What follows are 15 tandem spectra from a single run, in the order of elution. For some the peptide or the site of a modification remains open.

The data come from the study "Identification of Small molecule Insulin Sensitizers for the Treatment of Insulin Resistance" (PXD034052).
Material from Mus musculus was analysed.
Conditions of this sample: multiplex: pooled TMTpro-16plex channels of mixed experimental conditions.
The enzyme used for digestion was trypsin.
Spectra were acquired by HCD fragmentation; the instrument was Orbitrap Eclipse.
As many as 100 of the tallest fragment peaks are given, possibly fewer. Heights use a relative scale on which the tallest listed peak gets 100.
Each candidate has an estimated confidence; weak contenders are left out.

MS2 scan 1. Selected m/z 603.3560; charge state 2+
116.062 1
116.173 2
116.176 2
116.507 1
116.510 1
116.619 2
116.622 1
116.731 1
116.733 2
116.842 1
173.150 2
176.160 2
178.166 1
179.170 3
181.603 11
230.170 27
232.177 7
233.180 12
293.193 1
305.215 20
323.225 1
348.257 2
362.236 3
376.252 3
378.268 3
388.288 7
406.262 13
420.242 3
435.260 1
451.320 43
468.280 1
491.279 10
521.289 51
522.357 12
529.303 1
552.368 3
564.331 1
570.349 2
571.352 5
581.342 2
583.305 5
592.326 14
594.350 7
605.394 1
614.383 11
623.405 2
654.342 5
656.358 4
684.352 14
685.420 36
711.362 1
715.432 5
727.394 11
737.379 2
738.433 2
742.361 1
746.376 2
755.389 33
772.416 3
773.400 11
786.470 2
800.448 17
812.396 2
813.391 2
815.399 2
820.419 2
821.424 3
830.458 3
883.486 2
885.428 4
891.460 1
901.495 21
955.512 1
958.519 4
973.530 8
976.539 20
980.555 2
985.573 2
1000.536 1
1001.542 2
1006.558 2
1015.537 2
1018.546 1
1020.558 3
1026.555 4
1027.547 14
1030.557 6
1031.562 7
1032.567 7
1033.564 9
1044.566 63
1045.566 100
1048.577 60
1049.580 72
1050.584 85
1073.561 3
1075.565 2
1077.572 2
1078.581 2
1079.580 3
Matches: no peptide assigned

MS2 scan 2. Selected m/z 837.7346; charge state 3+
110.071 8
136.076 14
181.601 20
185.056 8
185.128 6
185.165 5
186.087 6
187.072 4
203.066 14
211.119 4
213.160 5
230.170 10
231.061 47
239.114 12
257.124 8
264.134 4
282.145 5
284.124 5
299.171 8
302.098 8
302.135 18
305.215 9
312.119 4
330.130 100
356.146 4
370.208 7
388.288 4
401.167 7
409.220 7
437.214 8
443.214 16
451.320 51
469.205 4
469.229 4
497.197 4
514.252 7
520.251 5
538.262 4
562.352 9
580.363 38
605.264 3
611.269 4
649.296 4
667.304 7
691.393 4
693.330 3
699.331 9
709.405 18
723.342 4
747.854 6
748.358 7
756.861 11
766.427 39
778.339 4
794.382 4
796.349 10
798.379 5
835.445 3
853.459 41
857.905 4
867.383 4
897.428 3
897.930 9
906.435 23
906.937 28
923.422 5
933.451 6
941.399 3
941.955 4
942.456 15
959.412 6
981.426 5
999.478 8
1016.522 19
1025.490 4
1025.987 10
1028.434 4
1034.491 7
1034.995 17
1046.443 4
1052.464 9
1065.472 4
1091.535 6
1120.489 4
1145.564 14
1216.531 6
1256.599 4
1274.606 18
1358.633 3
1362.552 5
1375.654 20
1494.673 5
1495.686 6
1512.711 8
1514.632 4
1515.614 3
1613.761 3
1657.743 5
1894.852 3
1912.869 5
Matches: none found

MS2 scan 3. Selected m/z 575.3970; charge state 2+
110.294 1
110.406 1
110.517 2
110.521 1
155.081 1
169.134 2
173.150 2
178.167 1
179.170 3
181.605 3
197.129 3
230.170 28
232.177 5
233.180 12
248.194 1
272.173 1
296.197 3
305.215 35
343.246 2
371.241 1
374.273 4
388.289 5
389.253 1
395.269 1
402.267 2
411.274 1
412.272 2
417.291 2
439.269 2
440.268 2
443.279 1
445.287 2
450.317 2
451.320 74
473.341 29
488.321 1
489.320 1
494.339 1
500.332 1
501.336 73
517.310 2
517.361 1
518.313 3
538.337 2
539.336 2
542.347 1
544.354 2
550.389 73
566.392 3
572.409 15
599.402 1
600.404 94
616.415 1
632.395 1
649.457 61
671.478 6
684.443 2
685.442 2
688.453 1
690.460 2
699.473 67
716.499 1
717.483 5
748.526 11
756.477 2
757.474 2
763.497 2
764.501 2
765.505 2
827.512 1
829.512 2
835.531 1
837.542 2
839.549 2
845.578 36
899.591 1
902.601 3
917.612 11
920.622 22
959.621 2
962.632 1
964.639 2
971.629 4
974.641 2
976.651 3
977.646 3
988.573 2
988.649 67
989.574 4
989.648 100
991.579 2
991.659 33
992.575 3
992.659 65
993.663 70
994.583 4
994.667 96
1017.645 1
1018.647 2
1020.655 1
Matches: no reliable match

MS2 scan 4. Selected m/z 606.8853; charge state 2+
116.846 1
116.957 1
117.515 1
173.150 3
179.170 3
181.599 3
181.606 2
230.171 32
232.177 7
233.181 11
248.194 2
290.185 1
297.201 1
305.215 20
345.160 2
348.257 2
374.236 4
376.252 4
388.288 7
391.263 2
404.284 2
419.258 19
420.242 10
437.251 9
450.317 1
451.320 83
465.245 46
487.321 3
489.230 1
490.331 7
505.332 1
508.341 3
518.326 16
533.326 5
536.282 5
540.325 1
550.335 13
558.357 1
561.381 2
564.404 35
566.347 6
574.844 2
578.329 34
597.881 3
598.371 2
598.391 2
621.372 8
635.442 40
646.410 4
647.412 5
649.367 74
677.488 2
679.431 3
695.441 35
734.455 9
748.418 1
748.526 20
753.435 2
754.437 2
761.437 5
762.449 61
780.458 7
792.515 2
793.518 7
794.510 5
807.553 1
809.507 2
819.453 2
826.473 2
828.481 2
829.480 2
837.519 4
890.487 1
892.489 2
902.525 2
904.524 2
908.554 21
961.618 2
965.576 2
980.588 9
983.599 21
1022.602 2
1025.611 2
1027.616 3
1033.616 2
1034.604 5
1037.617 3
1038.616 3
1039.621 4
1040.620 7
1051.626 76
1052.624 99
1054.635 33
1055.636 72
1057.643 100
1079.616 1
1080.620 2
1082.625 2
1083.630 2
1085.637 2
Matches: none found

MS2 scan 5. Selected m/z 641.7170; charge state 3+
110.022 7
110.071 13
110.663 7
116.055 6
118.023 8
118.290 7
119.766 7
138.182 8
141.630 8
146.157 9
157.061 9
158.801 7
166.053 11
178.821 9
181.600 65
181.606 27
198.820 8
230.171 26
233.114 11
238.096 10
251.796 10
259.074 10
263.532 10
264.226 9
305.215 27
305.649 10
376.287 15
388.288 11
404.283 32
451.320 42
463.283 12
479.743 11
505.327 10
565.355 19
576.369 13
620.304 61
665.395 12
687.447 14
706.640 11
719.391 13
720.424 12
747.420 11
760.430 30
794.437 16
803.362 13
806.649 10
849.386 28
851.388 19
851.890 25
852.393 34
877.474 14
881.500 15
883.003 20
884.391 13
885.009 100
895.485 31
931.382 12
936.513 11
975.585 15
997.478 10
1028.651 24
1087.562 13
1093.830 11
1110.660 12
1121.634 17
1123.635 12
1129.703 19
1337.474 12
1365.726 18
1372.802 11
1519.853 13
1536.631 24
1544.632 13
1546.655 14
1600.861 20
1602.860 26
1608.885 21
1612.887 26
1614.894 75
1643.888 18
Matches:
1. [TMTpro]-VFNETPINPRK[TMTpro] [fair]
Ion assignments: 451.320 -> y1 +K[TMTpro], 1028.651 -> y6, 1129.703 -> y7 +T, 565.355 -> y7++, 1519.853 -> y10 +FNE, 760.430 -> y10++, 404.283 -> b1 +[TMTpro]-V, 665.395 -> b3 +FN, 794.437 -> b4 +E, 895.485 -> b5 +T, 687.447 -> y3-NH3, 877.474 -> b5-H2O, 376.287 -> a1, 305.215 -> tag ion

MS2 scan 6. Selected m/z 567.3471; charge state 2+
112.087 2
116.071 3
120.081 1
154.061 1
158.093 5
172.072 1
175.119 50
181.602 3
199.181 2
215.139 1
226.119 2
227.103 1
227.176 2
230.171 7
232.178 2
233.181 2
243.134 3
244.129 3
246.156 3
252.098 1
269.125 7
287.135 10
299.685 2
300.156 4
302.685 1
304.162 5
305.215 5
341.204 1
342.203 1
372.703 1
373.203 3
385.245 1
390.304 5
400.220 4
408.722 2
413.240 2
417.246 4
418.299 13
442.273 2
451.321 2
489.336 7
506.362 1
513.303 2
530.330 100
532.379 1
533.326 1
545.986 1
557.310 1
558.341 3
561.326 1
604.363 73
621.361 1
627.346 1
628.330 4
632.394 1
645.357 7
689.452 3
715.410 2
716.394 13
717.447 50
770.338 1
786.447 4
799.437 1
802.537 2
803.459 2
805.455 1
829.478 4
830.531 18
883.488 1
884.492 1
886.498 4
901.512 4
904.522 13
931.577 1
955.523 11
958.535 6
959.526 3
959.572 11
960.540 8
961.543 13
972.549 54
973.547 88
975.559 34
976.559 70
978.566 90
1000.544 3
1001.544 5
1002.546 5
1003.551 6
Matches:
1. [TMTpro]-LADLIER [good]
Ion assignments: 175.119 -> y1 +R, 304.162 -> y2 +E, 417.246 -> y3 +I, 530.330 -> y4 +L, 645.357 -> y5 +D, 716.394 -> y6 +A, 418.299 -> b1 +[TMTpro]-L, 489.336 -> b2 +A, 604.363 -> b3 +D, 717.447 -> b4 +L, 830.531 -> b5 +I, 959.572 -> b6 +E, 158.093 -> y1-NH3, 287.135 -> y2-NH3, 400.220 -> y3-NH3, 513.303 -> y4-NH3, 627.346 -> y5-H2O, 628.330 -> y5-NH3, 390.304 -> a1, 689.452 -> a4, 802.537 -> a5, 931.577 -> a6, 558.341 -> parent-H2O++, 199.181 -> int LI-CO, 215.139 -> int IE-CO, 227.176 -> int LI, 243.134 -> int IE, 300.156 -> int ADL, 342.203 -> int DLI, 413.240 -> int ADLI, 112.087 -> imm(R-NH3), 305.215 -> tag ion

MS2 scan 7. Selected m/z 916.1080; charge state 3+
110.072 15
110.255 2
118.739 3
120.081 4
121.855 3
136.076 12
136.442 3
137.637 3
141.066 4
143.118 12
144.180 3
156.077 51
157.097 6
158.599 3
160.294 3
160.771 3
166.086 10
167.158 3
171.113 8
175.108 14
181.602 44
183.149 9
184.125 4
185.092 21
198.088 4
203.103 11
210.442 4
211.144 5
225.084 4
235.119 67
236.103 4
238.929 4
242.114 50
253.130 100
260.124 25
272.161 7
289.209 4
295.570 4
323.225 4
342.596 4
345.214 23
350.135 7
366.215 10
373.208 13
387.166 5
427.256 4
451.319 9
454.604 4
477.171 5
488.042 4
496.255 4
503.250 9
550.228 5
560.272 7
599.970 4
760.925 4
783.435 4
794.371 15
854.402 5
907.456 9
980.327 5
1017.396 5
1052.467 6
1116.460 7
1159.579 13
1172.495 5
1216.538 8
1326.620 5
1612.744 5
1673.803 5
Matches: none found

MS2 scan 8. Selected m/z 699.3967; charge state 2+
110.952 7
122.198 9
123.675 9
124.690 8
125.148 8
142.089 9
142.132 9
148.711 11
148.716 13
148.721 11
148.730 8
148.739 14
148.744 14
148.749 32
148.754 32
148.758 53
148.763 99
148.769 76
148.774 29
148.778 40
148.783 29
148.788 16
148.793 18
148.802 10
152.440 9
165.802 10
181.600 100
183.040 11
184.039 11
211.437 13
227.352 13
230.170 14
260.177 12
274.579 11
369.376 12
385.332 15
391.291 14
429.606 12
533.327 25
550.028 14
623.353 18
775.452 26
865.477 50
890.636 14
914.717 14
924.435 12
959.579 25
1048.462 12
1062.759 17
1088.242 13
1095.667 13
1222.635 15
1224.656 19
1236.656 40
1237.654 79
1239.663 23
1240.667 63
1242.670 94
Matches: unknown

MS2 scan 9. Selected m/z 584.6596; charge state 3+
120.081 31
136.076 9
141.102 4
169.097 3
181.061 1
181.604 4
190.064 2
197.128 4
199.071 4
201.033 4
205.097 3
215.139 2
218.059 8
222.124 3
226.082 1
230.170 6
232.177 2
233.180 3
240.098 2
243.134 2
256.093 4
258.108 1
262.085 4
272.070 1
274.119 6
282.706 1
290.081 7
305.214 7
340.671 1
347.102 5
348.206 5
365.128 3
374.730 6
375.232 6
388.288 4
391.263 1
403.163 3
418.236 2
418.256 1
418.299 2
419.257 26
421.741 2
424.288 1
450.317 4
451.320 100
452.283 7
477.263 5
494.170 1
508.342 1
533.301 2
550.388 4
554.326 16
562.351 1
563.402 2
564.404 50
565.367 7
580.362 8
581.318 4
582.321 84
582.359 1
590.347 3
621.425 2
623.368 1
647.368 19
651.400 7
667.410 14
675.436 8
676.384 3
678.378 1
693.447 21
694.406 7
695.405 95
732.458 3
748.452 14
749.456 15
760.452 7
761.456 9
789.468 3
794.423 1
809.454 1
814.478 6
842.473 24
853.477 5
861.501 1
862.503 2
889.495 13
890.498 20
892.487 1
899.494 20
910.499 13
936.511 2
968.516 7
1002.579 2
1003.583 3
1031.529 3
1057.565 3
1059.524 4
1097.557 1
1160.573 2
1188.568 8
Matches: none found

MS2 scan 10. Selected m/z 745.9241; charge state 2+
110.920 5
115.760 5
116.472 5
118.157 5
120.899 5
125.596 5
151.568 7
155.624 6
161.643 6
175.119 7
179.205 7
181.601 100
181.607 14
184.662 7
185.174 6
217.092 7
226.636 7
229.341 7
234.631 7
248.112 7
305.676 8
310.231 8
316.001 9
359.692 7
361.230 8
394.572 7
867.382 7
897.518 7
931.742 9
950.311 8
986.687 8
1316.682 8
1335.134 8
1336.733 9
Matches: no peptide assigned

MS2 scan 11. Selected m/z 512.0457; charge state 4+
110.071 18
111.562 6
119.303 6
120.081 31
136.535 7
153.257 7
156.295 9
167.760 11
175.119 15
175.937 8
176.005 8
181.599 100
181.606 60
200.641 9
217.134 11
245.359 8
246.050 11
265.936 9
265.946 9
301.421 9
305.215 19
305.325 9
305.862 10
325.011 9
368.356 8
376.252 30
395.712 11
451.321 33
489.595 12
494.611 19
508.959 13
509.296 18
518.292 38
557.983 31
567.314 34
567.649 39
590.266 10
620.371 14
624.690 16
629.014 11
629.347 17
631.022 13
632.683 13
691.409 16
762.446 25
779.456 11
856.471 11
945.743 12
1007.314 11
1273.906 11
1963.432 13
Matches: unassigned

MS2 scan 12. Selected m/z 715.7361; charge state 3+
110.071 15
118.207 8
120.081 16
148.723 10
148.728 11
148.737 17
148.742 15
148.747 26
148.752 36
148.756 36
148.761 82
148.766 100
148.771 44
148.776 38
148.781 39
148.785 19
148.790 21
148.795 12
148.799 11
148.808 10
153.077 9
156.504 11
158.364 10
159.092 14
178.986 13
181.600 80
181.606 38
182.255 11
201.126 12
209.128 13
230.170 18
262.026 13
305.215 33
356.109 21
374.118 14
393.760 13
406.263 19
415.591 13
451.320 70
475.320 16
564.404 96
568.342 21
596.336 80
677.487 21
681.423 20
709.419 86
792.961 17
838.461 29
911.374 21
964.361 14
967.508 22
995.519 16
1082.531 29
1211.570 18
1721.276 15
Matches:
1. [TMTpro]-SGFIEEDELGSILK[TMTpro] [firm]
Ion assignments: 451.320 -> y1 +K[TMTpro], 564.404 -> y2 +L, 677.487 -> y3 +I, 596.336 -> b3 +[TMTpro]-SGF, 709.419 -> b4 +I, 838.461 -> b5 +E, 967.508 -> b6 +E, 1082.531 -> b7 +D, 1211.570 -> b8 +E, 568.342 -> a3, 681.423 -> a4, 356.109 -> int EED-H2O, 374.118 -> int EED, 120.081 -> imm(F), 305.215 -> tag ion

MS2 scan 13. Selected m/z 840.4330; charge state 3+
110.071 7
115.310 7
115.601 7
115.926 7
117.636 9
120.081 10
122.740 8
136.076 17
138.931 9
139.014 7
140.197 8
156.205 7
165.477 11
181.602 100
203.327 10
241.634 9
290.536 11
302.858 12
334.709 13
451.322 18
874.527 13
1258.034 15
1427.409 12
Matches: unknown

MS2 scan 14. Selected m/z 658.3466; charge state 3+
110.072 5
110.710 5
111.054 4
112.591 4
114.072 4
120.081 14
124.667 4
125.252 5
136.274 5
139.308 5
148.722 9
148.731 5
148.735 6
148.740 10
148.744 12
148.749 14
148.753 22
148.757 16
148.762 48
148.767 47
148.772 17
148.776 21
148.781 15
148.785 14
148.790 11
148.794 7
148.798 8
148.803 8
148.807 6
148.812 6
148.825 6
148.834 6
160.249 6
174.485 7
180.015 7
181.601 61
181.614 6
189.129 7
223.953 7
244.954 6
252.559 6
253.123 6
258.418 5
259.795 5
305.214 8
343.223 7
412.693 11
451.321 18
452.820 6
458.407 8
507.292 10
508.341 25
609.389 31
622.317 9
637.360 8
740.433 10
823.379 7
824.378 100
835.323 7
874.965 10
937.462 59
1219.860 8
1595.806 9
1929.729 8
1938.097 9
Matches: not identified

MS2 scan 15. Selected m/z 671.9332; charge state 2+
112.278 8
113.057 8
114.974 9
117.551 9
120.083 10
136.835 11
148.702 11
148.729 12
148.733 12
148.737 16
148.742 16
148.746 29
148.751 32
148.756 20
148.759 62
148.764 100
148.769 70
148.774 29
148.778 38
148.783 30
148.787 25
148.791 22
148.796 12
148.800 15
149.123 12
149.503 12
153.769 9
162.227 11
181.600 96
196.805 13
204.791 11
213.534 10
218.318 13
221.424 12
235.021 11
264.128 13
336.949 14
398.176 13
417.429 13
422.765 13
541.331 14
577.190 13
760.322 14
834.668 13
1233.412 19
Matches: none found